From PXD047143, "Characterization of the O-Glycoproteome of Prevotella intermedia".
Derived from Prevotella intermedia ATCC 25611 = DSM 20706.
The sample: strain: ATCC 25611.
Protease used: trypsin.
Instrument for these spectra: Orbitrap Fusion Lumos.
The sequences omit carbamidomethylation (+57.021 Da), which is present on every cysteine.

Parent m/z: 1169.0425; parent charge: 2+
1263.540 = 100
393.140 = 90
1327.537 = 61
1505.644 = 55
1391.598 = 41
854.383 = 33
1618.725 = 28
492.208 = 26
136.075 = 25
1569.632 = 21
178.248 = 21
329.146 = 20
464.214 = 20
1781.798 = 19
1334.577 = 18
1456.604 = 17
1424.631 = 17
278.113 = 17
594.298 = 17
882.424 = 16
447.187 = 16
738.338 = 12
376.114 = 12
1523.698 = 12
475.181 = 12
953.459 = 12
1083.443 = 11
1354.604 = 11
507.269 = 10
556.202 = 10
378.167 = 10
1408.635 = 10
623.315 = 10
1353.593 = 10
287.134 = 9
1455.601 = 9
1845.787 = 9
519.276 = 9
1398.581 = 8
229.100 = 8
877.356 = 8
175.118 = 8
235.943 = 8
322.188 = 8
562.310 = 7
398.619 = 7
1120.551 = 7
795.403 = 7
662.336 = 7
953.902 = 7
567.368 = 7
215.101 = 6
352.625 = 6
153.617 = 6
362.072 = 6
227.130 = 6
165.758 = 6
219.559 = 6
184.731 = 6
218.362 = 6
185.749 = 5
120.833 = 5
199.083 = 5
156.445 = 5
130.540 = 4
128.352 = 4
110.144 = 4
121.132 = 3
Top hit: TGQAWNGVVAGNNDASLM[Dioxidation]GSDIK
Posterior probability: 0.40
Observed mass: 2336.070 Da
Fragment matches:
b3: 287.134
y5: 519.276
y8: 882.424
y9: 953.459
y13: 1353.593
y13 iso1: 1354.604
y14: 1424.631
y15: 1523.698